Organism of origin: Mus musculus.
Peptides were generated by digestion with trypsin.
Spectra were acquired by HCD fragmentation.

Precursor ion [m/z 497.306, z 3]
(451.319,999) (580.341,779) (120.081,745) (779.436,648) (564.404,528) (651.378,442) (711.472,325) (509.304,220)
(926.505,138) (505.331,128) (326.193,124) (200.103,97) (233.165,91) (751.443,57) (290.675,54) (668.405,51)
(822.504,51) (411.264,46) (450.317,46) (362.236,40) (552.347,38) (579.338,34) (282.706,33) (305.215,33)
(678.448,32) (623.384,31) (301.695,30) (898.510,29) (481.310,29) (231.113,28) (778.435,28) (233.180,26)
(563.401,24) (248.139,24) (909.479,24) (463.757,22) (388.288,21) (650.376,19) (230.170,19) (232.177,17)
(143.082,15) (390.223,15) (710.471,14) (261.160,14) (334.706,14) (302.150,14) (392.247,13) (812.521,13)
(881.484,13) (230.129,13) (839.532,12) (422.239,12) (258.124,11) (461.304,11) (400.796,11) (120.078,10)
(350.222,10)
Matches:
1. (tmtpro)-GFAAQFIK(tmtpro) [0.99]
PTMs: a TMTpro tag on the N-terminus and a TMTpro tag on K8
Formula: C59[13C]14H114N12[15N]4O16
Theoretical neutral mass: 1488.8950 Da
Organism: Mus musculus
Measured neutral mass: 1488.896 Da
Order not shown by the fragments: none
Assigned peaks: 120.08 imm. F, 143.08 int(AA), 200.10 int(AQ), 233.17 int(FI-CO), 261.16 int(FI), 282.71 y2²⁺, 305.22 tag ion, 362.24 b1, 451.32 y1, 481.31 a2, 509.30 b2, 552.35 a3, 564.40 y2, 580.34 b3, 623.38 a4, 651.38 b4, 711.47 y3, 751.44 a5, 779.44 b5, 822.50 y4-NH3, 839.53 y4, 898.51 a6, 909.48 b6-NH3, 926.51 b6